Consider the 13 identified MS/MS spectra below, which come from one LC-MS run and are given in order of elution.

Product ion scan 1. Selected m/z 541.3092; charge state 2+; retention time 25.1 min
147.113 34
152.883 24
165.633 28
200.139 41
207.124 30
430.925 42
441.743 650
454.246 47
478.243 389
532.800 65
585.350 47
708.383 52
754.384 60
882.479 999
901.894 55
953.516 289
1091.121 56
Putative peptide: KAPAERPNAK
Reliability: 0.90
Other contenders: none found
Explained intensity: 73%; Bond coverage: 4 of 9
Identified fragments:
y1 +K	147.113
y5	585.350
y8 +PAE	882.479
y8++	441.743
y9 +A	953.516
b2 +KA	200.139
prec-NH3++	532.800

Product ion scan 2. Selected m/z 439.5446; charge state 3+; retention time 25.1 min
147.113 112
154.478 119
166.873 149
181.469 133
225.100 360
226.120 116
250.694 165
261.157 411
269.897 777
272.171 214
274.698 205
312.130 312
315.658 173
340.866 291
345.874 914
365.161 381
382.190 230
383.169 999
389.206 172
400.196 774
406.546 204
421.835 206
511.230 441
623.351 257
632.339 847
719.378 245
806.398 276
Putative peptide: HSSAQSSGSNINK
Reliability: 0.99
Other contenders: none found
Explained intensity: 46%; Bond coverage: 8 of 12
Identified fragments:
y1 +K	147.113
y2 +N	261.157
y6	632.339
y7 +S	719.378
y8 +S	806.398
b2 +HS	225.100
b3 +S	312.130
b4 +A	383.169
b5 +Q	511.230
b4-H2O	365.161

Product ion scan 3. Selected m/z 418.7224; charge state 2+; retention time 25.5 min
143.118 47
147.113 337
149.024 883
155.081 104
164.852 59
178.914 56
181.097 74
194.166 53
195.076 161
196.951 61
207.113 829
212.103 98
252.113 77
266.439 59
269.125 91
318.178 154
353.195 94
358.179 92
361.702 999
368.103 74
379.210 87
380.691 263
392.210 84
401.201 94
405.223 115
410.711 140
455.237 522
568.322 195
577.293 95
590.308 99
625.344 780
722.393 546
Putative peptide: NPGIHGNK
Reliability: 0.99
Other contenders: none found
Explained intensity: 55%; Bond coverage: 6 of 7
Identified fragments:
y1 +K	147.113
y3 +GN	318.178
y4 +H	455.237
y5 +I	568.322
y6 +G	625.344
y7 +P	722.393
y7++	361.702
b2 +NP	212.103
b3 +G	269.125
b2-NH3	195.076
int PG	155.081
int PGIH	405.223

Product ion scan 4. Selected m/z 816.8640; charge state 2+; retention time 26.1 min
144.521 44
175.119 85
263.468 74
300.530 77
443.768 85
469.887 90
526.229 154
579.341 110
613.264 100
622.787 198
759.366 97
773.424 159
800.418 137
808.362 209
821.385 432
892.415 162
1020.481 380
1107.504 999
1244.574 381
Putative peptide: DSSVHSQAGSSSGPSSR
Reliability: 0.90
Other contenders: none found
Explained intensity: 80%; Bond coverage: 7 of 16
Identified fragments:
y1 +R	175.119
y9	821.385
y10 +A	892.415
y11 +Q	1020.481
y12 +S	1107.504
y13 +H	1244.574
y13++	622.787
y16++ +SSV	759.366
b5	526.229
b6 +S	613.264
prec-NH3++	808.362

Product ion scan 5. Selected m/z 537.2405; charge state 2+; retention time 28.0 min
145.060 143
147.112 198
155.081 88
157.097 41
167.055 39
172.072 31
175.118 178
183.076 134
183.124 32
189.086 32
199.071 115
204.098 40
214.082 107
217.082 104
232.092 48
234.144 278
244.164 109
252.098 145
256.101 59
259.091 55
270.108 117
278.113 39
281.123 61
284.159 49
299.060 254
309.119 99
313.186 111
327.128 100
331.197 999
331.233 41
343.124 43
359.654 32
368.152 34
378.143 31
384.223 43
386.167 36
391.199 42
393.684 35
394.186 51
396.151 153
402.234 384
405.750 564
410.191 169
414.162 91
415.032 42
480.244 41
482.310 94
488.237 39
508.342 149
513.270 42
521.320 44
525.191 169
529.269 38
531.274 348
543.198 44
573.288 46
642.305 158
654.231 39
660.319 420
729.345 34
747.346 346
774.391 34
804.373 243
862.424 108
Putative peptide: (pyro)-QASGSEEAPSK
Reliability: 0.99
Other contenders: none found
Explained intensity: 68%; Bond coverage: 9 of 10; Species: Arabidopsis thaliana
Identified fragments:
y1 +K	147.112
y2 +S	234.144
y3 +P	331.197
y4 +A	402.234
y5 +E	531.274
y6 +E	660.319
y7 +S	747.346
y8 +G	804.373
b2 +(pyro)-QA	183.076
b3 +S	270.108
b4 +G	327.128
b5 +S	414.162
b6 +E	543.198
y3-H2O	313.186
y4-H2O	384.223
y5-H2O	513.270
y6-H2O	642.305
y7-H2O	729.345
y8-H2O++	393.684
b3-H2O	252.098
b4-H2O	309.119
b5-H2O	396.151
b6-H2O	525.191
b7-H2O	654.231
a2	155.081
a5	386.167
int SG	145.060
int SE-CO	189.086
int SE-H2O	199.071
int SGS-H2O	214.082
int SE	217.082
int SGS	232.092
int EE	259.091

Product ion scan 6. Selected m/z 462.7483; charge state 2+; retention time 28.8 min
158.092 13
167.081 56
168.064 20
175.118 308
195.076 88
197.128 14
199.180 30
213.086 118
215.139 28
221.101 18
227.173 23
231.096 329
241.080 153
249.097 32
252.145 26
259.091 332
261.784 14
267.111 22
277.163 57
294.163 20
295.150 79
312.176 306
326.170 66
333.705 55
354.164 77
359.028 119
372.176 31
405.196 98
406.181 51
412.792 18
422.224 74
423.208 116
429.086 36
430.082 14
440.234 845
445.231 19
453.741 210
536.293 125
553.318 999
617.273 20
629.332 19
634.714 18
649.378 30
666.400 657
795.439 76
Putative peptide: EEILQHR
Reliability: 0.99
Other contenders: none found
Explained intensity: 84%; Bond coverage: 6 of 6
Identified fragments:
y1 +R	175.118
y2 +H	312.176
y3 +Q	440.234
y4 +L	553.318
y4++	277.163
y5 +I	666.400
y5++	333.705
y6 +E	795.439
b2 +EE	259.091
b3 +I	372.176
y1-NH3	158.092
y2-H2O	294.163
y2-NH3	295.150
y3-H2O	422.224
y3-NH3	423.208
y4-NH3	536.293
y5-NH3	649.378
b2-H2O	241.080
b3-H2O	354.164
a2	231.096
prec-H2O++	453.741
int IL-CO	199.180
int IL	227.173

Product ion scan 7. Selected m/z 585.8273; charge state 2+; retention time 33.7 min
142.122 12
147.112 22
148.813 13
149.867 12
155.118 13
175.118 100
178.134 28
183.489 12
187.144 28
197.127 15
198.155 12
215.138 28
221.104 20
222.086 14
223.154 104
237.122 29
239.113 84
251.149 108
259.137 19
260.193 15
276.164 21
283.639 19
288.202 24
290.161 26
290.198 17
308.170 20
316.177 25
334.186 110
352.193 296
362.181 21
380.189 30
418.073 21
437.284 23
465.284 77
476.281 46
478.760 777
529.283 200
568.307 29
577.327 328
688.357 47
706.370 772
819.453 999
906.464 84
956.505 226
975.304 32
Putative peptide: LTHLETSITR
Reliability: 0.99
Other contenders: none found
Explained intensity: 90%; Bond coverage: 8 of 9
Identified fragments:
y1 +R	175.118
y2 +T	276.164
y4 +SI	476.281
y5 +T	577.327
y6 +E	706.370
y7 +L	819.453
y8 +H	956.505
y8++	478.760
y9++ +T	529.283
b2 +LT	215.138
b3 +H	352.193
b4 +L	465.284
y2-NH3	259.137
y6-H2O	688.357
b2-H2O	197.127
b3-H2O	334.186
a2	187.144
a4	437.284
int TH-H2O	221.104
int HL-CO	223.154
int TH	239.113
int HL	251.149
int HLE-H2O	362.181
int HLE	380.189

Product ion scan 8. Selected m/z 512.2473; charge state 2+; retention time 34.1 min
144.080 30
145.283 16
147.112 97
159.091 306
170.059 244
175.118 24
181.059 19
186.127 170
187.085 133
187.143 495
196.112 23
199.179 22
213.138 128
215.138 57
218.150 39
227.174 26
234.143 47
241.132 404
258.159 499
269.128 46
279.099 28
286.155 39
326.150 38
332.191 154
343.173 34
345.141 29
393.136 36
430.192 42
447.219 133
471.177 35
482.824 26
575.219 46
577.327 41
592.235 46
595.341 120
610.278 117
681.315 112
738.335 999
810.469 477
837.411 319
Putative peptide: WVGAYDNAK
Reliability: 0.99
Other contenders: none found
Explained intensity: 52%; Bond coverage: 8 of 8; Species: Arabidopsis thaliana
Identified fragments:
y1 +K	147.112
y2 +A	218.150
y3 +N	332.191
y4 +D	447.219
y5 +Y	610.278
y6 +A	681.315
y7 +G	738.335
y8 +V	837.411
b2 +WV	286.155
b3 +G	343.173
y4-NH3	430.192
a2	258.159
int YD	279.099
int YDN	393.136
W immonium	159.091

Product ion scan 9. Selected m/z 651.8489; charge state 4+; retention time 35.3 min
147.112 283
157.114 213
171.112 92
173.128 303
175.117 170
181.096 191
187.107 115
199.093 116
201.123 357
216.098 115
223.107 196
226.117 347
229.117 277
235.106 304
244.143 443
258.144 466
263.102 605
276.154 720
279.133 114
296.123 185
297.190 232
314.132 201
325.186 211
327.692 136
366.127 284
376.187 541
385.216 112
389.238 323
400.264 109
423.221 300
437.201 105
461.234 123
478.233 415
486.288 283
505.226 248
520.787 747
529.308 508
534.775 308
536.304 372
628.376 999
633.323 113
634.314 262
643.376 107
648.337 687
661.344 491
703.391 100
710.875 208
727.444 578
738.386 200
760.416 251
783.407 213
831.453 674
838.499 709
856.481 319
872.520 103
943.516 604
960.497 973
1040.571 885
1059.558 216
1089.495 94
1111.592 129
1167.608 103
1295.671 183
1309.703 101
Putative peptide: YSDVKPAGHLVQPTAPSEVVERPK
Reliability: 0.99
Other contenders: none found
Explained intensity: 44%; Bond coverage: 13 of 23
Identified fragments:
y1 +K	147.112
y3 +RP	400.264
y4 +E	529.308
y5 +V	628.376
y6 +V	727.444
y7 +E	856.481
y8 +S	943.516
y9 +P	1040.571
y9++	520.787
y12 +PTA	1309.703
b3 +YSD	366.127
b9++	478.233
b10++ +L	534.775
b11 +V	1167.608
b12 +Q	1295.671
b12++	648.337
y13-NH3++	710.875
b14-H2O++	738.386
a2	223.107
int PAG	226.117
int PSE-H2O	296.123
int KPA	297.190
int PSE	314.132
int VQP	325.186
int VER	385.216
Likely also present: AATVEAVTVAGEGK (2+), giving y5 461.234, y7 661.344, y8 760.416, y9 831.453, y10 960.497, y11 1059.558

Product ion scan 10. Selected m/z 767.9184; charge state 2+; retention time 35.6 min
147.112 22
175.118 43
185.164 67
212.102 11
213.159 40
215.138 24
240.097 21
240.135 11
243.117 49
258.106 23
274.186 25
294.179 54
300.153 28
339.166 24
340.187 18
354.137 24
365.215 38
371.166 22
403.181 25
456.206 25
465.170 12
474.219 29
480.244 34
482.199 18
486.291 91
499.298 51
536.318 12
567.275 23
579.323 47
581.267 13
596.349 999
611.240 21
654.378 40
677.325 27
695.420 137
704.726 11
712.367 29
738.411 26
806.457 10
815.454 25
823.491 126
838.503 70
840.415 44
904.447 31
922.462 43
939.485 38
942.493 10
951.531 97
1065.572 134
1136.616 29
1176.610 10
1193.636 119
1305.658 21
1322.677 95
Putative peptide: VLEGANQQVPPQVR
Reliability: 0.99
Other contenders: none found
Explained intensity: 72%; Bond coverage: 11 of 13
Identified fragments:
y1 +R	175.118
y2 +V	274.186
y4 +PQ	499.298
y5 +P	596.349
y6 +V	695.420
y8 +QQ	951.531
y9 +N	1065.572
y10 +A	1136.616
y11 +G	1193.636
y12 +E	1322.677
b2 +VL	213.159
b7	712.367
b8 +Q	840.415
b9 +V	939.485
y5-NH3	579.323
y7-NH3	806.457
y11-NH3	1176.610
y12-NH3	1305.658
b6-NH3	567.275
b9-NH3	922.462
a2	185.164
int EGA-H2O	240.097
int EGA	258.106
int VPP	294.179
int LEG	300.153
int NQQ	371.166

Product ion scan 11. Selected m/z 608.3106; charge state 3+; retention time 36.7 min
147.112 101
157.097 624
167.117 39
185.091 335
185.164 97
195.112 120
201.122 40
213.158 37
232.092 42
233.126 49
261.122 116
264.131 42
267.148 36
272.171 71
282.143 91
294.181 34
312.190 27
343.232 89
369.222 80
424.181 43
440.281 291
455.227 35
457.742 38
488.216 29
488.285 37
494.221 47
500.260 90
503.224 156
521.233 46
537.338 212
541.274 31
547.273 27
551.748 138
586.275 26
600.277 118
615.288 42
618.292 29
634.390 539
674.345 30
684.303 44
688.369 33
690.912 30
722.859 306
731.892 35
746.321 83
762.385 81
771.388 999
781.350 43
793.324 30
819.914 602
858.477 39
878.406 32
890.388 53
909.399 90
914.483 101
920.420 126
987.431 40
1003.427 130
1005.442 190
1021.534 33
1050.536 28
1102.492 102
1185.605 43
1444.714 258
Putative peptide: SPPPPYYYHSPPPPVK
Reliability: 0.99
Other contenders: none found
Explained intensity: 72%; Bond coverage: 11 of 15
Identified fragments:
y1 +K	147.112
y3 +PV	343.232
y4 +P	440.281
y5 +P	537.338
y6 +P	634.390
y8 +HS	858.477
y9 +Y	1021.534
y12 +PYY	1444.714
y12++	722.859
y13++ +P	771.388
y14++ +P	819.914
b2 +SP	185.091
b3 +P	282.143
b9	1102.492
b9++	551.748
y13-H2O++	762.385
b3-H2O	264.131
a2	157.097
int PP-CO	167.117
int PP	195.112
int PY-CO	233.126
int PY	261.122
int PPV	294.181
int PYY	424.181
int PPPY	455.227
int PPPPV	488.285
int PPYY	521.233
int PPPYY	618.292
int PPYYY	684.303
int PPPYYY	781.350

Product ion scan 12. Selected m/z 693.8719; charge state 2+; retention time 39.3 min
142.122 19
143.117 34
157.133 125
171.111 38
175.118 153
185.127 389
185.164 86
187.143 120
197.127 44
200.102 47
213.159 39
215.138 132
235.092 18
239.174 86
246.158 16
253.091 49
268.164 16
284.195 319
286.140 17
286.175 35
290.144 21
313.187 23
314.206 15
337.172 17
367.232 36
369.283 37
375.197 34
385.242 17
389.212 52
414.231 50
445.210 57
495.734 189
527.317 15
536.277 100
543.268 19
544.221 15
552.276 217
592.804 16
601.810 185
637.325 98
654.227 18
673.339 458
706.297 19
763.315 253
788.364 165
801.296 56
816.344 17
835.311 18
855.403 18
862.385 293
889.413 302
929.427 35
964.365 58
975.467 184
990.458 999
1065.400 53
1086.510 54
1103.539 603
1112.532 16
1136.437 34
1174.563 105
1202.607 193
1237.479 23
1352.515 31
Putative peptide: LAVITTDHFVDR
Reliability: 0.99
Other contenders: none found
Explained intensity: 71%; Bond coverage: 11 of 11
Identified fragments:
y1 +R	175.118
y2 +D	290.144
y3 +V	389.212
y4 +F	536.277
y5 +H	673.339
y6 +D	788.364
y7 +T	889.413
y7++	445.210
y8 +T	990.458
y8++	495.734
y9 +I	1103.539
y9++	552.276
y10 +V	1202.607
y10++	601.810
y11++ +A	637.325
b2 +LA	185.127
b3 +V	284.195
y9-NH3	1086.510
y9-H2O++	543.268
y10-H2O++	592.804
a2	157.133
int AV-CO	143.117
int AV	171.111
int VI-CO	185.164
int VI	213.159
int DH	253.091
int VIT	314.206
int AVIT	385.242
Likely also present: TLAQIVGSEDEAR (2+), giving b2 215.138, b3 286.175, y3 375.197, b4 414.231, b5 527.317, y6 706.297, y7 763.315, y8 862.385, y9 975.467, y11 1174.563

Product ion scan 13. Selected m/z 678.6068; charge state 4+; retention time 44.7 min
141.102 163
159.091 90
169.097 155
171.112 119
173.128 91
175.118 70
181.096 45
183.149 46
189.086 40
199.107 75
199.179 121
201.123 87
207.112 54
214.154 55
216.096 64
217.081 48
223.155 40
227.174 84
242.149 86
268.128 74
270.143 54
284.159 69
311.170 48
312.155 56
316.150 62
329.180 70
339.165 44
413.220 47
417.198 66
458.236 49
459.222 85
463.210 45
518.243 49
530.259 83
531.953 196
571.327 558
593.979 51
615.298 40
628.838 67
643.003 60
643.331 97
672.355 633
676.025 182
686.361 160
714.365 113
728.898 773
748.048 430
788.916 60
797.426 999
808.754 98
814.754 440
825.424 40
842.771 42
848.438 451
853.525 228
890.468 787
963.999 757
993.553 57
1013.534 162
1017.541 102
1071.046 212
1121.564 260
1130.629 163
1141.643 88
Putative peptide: APTSLTDVFWHISDLSVRPVMPSR
Reliability: 0.99
Other contenders: none found
Explained intensity: 79%; Bond coverage: 13 of 23
Identified fragments:
y1 +R	175.118
y6	686.361
y10	1141.643
y10++	571.327
y11++ +D	628.838
y12++ +S	672.355
y13++ +I	728.898
y14++ +H	797.426
y14+++	531.953
y15++ +W	890.468
y15+++	593.979
y16++ +F	963.999
y16+++	643.003
y18++ +DV	1071.046
y18+++	714.365
y19++ +T	1121.564
y19+++	748.048
y21+++ +SL	814.754
y22+++ +T	848.438
b2 +AP	169.097
b3 +T	270.143
y7-NH3++	413.220
y14-NH3++	788.916
b4-H2O	339.165
a2	141.102
a3	242.149
int PT-CO	171.112
int SL-CO	173.128
int PT-H2O	181.096
int TS	189.086
int PT	199.107
int SL	201.123
int TD	217.081
int TDV	316.150
int SLTD	417.198
int PTSLTD	615.298
W immonium	159.091

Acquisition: Sampled organism(s): Arabidopsis thaliana. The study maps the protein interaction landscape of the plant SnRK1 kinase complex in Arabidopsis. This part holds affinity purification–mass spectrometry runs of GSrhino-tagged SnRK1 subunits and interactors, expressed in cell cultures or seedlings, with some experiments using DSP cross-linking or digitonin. The protease here was trypsin.